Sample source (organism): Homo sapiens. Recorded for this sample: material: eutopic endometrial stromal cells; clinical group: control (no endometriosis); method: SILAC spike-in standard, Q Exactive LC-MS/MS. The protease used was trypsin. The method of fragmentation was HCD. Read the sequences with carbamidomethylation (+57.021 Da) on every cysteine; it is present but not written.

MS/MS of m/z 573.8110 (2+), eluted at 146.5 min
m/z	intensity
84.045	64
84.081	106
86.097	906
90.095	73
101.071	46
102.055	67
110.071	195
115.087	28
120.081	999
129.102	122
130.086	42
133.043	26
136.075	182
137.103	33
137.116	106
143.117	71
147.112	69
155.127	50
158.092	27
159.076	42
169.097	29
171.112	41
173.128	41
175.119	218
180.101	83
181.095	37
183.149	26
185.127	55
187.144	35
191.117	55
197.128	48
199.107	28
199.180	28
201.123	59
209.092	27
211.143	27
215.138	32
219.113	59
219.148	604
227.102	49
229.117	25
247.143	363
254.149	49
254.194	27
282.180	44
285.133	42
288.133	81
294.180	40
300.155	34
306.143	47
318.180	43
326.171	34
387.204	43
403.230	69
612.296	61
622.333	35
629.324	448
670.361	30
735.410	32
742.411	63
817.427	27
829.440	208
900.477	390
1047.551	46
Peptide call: VFASLPQ[+0.9840]VER, probability 0.99
Mods: deamidation on Q7
Theoretical neutral mass: 1145.6081 Da
Mass error: -0.5 ppm
From protein: WD repeat-containing protein 1 (WDR1, O75083)
Position in protein: 8-17
Species: Homo sapiens
Order taken from the database: P6-Q7, V8-E9
What each peak is: 84.045 [E-18 immonium], 86.097 [L/I immonium], 102.055 [E immonium], 120.081 [F immonium], 158.092 [y1-17], 159.076 [internal-AS], 173.128 [internal-SL-28], 175.119 [y1], 183.149 [internal-LP-28], 191.117 [internal-FA-28], 199.107 [internal-PQ[+0.9840]-28], 201.123 [internal-SL], 211.143 [internal-LP], 219.113 [internal-FA], 219.148 [a2], 227.102 [internal-PQ[+0.9840]], 229.117 [internal-Q[+0.9840]V], 247.143 [b2], 288.133 [internal-FAS-18], 306.143 [internal-FAS], 318.180 [b3], 326.171 [internal-PQ[+0.9840]V], 387.204 [b4-18], 403.230 [y3], 612.296 [y5-17], 629.324 [y5], 742.411 [y6], 829.440 [y7], 900.477 [y8], 1047.551 [y9]